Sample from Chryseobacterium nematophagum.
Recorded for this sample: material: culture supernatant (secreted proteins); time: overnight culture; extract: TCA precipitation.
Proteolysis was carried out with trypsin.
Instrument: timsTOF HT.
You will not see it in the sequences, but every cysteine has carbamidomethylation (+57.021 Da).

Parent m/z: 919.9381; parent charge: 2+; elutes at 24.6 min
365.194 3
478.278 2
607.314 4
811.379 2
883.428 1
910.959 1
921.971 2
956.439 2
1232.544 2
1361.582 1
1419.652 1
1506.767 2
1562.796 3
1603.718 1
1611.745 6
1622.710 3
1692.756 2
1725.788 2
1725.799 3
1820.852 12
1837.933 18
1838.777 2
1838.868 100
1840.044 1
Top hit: INHIEFEGNEHVSDAK
Match confidence: 99%
Molecular formula: C79H119N23O28 | Mass error: +1.2 ppm | Bond coverage: 9 of 15 | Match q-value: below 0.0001 | Protein: Outer membrane protein assembly factor BamA (bamA, A0A3M7TE86) | Location: 203-218 | Order taken from the database: F6-E7, G8-V12, S13-D14
Matched peaks: 365.194 is b3 | 478.278 is b4 | 607.314 is b5 | 811.379 is b14²⁺ | 883.428 is b7 | 956.439 is y9 | 1232.544 is y11 | 1361.582 is y12 | 1419.652 is b12 | 1603.718 is b14-H2O | 1611.745 is y14 | 1692.756 is b15 | 1725.788 is y15 | 1838.868 is precursor